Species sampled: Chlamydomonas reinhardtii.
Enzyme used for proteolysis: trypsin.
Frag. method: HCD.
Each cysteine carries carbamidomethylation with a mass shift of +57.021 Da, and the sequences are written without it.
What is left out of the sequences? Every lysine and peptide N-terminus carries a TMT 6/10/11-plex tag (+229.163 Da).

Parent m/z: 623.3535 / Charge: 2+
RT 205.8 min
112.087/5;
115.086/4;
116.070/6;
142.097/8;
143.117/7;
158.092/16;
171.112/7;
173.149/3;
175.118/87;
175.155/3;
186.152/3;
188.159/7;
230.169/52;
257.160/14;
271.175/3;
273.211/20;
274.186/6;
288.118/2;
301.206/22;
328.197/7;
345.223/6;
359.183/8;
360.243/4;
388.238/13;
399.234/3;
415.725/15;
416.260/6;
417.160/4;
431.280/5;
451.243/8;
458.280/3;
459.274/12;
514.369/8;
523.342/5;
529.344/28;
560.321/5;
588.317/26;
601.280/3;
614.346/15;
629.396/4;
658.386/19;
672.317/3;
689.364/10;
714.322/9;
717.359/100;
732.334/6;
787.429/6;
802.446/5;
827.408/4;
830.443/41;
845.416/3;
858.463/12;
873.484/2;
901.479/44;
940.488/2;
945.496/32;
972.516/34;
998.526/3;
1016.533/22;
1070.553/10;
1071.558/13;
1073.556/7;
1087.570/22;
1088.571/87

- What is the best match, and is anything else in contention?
  ASAEELAAVR - high, 99%

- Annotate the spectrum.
  immonium R-17 at 112.09; int(AV-28) at 143.12; y1-17 at 158.09; int(AV) at 171.11; y1 at 175.12; whole tag at 230.17; y2-17 at 257.16; a1 at 273.21; y2 at 274.19; int(SAE) at 288.12; b1 at 301.21; y3-17 at 328.20; y3 at 345.22; a2 at 360.24; b2 at 388.24; y4-17 at 399.23; y4 at 416.26; int(SAEE) at 417.16; a3 at 431.28; b3 at 459.27; y5 at 529.34; a4 at 560.32; b4 at 588.32; precursor-18^2 at 614.35; y6 at 658.39; a5 at 689.36; b5 at 717.36; y7 at 787.43; a6 at 802.45; b6 at 830.44; y8 at 858.46; a7 at 873.48; b7 at 901.48; y9 at 945.50; b8 at 972.52